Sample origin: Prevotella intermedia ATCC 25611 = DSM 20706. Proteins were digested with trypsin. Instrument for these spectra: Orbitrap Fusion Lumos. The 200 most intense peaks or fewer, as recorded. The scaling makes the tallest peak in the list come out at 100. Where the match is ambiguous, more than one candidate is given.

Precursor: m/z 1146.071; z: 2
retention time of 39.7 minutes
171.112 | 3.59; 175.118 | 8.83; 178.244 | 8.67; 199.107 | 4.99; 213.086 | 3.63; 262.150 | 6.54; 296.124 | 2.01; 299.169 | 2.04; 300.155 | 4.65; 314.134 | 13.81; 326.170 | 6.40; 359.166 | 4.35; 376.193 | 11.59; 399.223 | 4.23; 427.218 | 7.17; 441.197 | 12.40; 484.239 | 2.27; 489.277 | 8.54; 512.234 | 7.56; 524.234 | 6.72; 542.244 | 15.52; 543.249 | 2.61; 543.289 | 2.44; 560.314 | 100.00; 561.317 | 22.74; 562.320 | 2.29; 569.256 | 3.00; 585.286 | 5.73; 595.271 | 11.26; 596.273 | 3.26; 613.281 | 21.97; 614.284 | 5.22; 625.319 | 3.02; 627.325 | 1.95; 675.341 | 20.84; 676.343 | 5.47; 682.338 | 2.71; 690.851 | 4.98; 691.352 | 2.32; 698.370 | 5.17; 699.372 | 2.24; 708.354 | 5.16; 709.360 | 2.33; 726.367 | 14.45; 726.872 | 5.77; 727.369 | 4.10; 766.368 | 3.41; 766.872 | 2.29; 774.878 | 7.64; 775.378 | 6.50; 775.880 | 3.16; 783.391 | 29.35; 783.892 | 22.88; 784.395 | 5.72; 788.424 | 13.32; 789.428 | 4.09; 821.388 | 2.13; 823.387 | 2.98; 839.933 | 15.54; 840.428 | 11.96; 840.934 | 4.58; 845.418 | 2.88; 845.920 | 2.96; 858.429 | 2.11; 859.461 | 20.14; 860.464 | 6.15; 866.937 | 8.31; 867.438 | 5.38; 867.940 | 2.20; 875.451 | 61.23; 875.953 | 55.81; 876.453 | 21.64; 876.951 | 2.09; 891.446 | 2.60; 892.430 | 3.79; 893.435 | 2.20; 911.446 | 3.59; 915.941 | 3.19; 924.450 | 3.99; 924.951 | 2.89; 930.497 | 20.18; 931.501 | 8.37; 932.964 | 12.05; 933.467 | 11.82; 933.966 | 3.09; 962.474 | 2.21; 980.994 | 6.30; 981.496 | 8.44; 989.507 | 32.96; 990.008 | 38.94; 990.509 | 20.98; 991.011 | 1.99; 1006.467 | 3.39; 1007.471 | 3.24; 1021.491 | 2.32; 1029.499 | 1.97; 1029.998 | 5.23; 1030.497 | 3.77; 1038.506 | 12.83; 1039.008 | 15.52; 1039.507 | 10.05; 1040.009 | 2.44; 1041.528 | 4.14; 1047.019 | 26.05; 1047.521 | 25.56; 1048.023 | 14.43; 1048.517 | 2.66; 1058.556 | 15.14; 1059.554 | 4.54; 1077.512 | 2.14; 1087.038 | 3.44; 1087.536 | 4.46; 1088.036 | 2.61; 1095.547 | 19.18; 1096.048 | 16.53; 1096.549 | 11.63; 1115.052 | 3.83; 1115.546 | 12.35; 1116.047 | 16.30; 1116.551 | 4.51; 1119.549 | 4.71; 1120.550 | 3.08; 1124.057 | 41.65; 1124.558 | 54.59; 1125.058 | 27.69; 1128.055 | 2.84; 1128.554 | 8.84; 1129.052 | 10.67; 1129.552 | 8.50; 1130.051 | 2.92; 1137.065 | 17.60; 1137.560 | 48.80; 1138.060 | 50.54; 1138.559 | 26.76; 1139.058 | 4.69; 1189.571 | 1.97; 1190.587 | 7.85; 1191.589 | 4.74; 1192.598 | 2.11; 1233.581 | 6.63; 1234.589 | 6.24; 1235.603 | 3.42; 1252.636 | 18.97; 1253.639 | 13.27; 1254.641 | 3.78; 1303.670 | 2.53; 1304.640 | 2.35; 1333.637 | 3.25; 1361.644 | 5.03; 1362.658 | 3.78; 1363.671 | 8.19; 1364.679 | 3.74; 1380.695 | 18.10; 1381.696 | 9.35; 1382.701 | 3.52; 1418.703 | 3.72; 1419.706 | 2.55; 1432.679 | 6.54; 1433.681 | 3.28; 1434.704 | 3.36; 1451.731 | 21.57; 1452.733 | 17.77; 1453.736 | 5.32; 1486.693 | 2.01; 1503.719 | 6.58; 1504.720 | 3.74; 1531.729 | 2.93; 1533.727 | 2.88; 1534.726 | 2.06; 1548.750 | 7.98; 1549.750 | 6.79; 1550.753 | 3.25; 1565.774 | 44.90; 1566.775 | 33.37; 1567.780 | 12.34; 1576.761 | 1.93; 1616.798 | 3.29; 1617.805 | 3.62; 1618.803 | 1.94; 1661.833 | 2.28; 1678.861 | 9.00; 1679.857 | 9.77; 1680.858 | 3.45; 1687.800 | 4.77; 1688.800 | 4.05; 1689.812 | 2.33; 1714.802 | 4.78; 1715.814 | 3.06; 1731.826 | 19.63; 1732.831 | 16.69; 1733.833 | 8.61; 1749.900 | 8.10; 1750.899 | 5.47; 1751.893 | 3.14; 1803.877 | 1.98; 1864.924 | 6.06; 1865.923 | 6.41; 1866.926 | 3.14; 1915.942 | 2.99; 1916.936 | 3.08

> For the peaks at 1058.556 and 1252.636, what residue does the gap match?
The spacing of 194.080 matches histidine (H) with carbamidomethylation, whose residue mass is 194.080.

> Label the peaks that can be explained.
| m/z | ion |
|---|---|
| 171.112 | a2 |
| 175.118 | y1 |
| 199.107 | b2 |
| 213.086 | internal PD |
| 262.150 | y2 |
| 296.124 | b3-H2O |
| 299.169 | internal AIN |
| 300.155 | internal LDA |
| 314.134 | b3 |
| 326.170 | internal PDL |
| 359.166 | y3-NH3 |
| 376.193 | y3 |
| 399.223 | a4 |
| 427.218 | b4 |
| 441.197 | internal PDLD |
| 489.277 | y4 |
| 512.234 | internal PDLDA |
| 524.234 | b5-H2O |
| 542.244 | b5 |
| 543.249 | b5 13C |
| 543.289 | y5-NH3 |
| 560.314 | y5 |
| 561.317 | y5 13C |
| 562.320 | y5 13C2 |
| 585.286 | a6 |
| 595.271 | b6-H2O |
| 596.273 | b6-H2O 13C |
| 613.281 | b6 |
| 614.284 | b6 13C |
| 625.319 | internal PDLDAI |
| 675.341 | y6 |
| 676.343 | y6 13C |
| 682.338 | y12-NH3^2 |
| 690.851 | y12^2 |
| 691.352 | y12^2 13C |
| 698.370 | a7 |
| 699.372 | a7 13C |
| 708.354 | b7-H2O |
| 709.360 | b7-H2O 13C |
| 726.367 | b7 |
| 727.369 | b7 13C |
| 774.878 | y14-NH3^2 |
| 775.378 | y14-NH3^2 13C |
| 775.880 | y14-NH3^2 13C2 |
| 783.391 | y14^2 |
| 783.892 | y14^2 13C |
| 784.395 | y14^2 13C2 |
| 788.424 | y7 |
| 789.428 | y7 13C |
| 823.387 | b8-NH3 |
| 839.933 | y15^2 |
| 840.428 | y15^2 13C |
| 840.934 | y15^2 13C2 |
| 859.461 | y8 |
| 860.464 | y8 13C |
| 866.937 | y16-NH3^2 |
| 867.438 | y16-NH3^2 13C |
| 867.940 | y16-NH3^2 13C2 |
| 875.451 | y16^2 |
| 875.953 | y16^2 13C |
| 876.453 | y16^2 13C2 |
| 876.951 | y16^2 13C3 |
| 911.446 | b9 |
| 924.450 | y17-NH3^2 |
| 924.951 | y17-NH3^2 13C |
| 930.497 | y9 |
| 931.501 | y9 13C |
| 932.964 | y17^2 |
| 933.467 | y17^2 13C |
| 933.966 | y17^2 13C2 |
| 980.994 | y18-NH3^2 |
| 981.496 | y18-NH3^2 13C |
| 989.507 | y18^2 |
| 990.008 | y18^2 13C |
| 990.509 | y18^2 13C2 |
| 991.011 | y18^2 13C3 |
| 1021.491 | b10-H2O |
| 1038.506 | y19-NH3^2 |
| 1039.008 | y19-NH3^2 13C |
| 1039.507 | y19-NH3^2 13C2 |
| 1040.009 | y19-NH3^2 13C3 |
| 1041.528 | y10-NH3 |
| 1047.019 | y19^2 |
| 1047.521 | y19^2 13C |
| 1048.023 | y19^2 13C2 |
| 1048.517 | y19^2 13C3 |
| 1058.556 | y10 |
| 1059.554 | y10 13C |
| 1087.038 | y20-NH3^2 |
| 1087.536 | y20-NH3^2 13C |
| 1088.036 | y20-NH3^2 13C2 |
| 1095.547 | y20^2 |
| 1096.048 | y20^2 13C |
| 1096.549 | y20^2 13C2 |
| 1137.065 | precursor-H2O^2 |
| 1137.560 | precursor-NH3^2 |
| 1138.060 | precursor-NH3^2 13C |
| 1138.559 | precursor-NH3^2 13C2 |
| 1139.058 | precursor-NH3^2 13C3 |
| 1233.581 | b11 |
| 1234.589 | b11 13C |
| 1235.603 | b11 13C2 |
| 1252.636 | y11 |
| 1253.639 | y11 13C |
| 1254.641 | y11 13C2 |
| 1333.637 | a12 |
| 1361.644 | b12 |
| 1362.658 | b12 13C |
| 1363.671 | y12-NH3 |
| 1364.679 | y12-NH3 13C |
| 1380.695 | y12 |
| 1381.696 | y12 13C |
| 1382.701 | y12 13C2 |
| 1432.679 | b13 |
| 1433.681 | b13 13C |
| 1434.704 | y13-NH3 |
| 1451.731 | y13 |
| 1452.733 | y13 13C |
| 1453.736 | y13 13C2 |
| 1486.693 | b14-NH3 |
| 1503.719 | b14 |
| 1504.720 | b14 13C |
| 1548.750 | y14-NH3 |
| 1549.750 | y14-NH3 13C |
| 1550.753 | y14-NH3 13C2 |
| 1565.774 | y14 |
| 1566.775 | y14 13C |
| 1567.780 | y14 13C2 |
| 1616.798 | b15 |
| 1617.805 | b15 13C |
| 1618.803 | b15 13C2 |
| 1661.833 | y15-NH3 |
| 1678.861 | y15 |
| 1679.857 | y15 13C |
| 1680.858 | y15 13C2 |
| 1714.802 | b16-NH3 |
| 1715.814 | b16-NH3 13C |
| 1731.826 | b16 |
| 1732.831 | b16 13C |
| 1733.833 | b16 13C2 |
| 1749.900 | y16 |
| 1750.899 | y16 13C |
| 1751.893 | y16 13C2 |
| 1864.924 | y17 |
| 1865.923 | y17 13C |
| 1866.926 | y17 13C2 |
| 1915.942 | b18 |
| 1916.936 | b18 13C |

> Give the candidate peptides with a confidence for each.
TPDLDAINAQH[Carbamidomethyl]QAALDALNSR
Certainty: 0.90

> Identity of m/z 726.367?
The m/z 726.367 peak is b7, meaning the first 7 residues (TPDLDAI), charge 1+.

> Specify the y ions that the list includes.
y1, y2, y3, y4, y5, y6, y7, y8, y9, y10, y11, y12, y13, y14, y15, y16, y17, y18, y19 and y20.

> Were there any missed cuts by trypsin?
Missed sites: 0.